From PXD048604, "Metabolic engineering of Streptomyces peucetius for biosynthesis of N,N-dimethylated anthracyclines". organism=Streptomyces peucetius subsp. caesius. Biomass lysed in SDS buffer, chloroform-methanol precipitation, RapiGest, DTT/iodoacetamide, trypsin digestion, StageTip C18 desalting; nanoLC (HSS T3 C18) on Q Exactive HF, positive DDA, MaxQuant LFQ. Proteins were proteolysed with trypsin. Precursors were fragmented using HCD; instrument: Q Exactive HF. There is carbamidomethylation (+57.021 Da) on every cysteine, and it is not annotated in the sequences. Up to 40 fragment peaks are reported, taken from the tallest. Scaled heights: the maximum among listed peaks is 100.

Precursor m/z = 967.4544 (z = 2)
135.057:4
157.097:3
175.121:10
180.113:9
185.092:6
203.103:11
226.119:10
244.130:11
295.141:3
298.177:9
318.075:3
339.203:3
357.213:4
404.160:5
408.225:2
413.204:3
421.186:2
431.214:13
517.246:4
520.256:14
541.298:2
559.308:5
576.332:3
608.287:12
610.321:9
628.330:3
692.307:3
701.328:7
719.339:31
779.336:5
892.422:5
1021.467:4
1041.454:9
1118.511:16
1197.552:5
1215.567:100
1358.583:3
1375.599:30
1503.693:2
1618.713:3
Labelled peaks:
* 175.121 = y1
* 185.092 = b2-H2O
* 203.103 = b2
* 244.130 = int. DK
* 298.177 = b3-H2O
* 357.213 = int. LDK
* 404.160 = y3-NH3
* 413.204 = b4-H2O
* 421.186 = y3
* 431.214 = b4
* 517.246 = int. LDKC
* 520.256 = y4
* 541.298 = b5-H2O
* 559.308 = b5
* 608.287 = y11++
* 692.307 = y6
* 701.328 = b6-H2O
* 719.339 = b6
* 779.336 = y7
* 892.422 = y8
* 1021.467 = y9
* 1118.511 = y10
* 1197.552 = y11-H2O
* 1215.567 = y11
* 1358.583 = y12-NH3
* 1375.599 = y12
* 1503.693 = y13
* 1618.713 = y14
First choice: TTLDKCPPELSGDVMDR (very strong)
Modified residues: only the fixed ones
Intensity explained: 85%
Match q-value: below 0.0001
Residues whose order the peaks leave open: G12-D13, M15-D16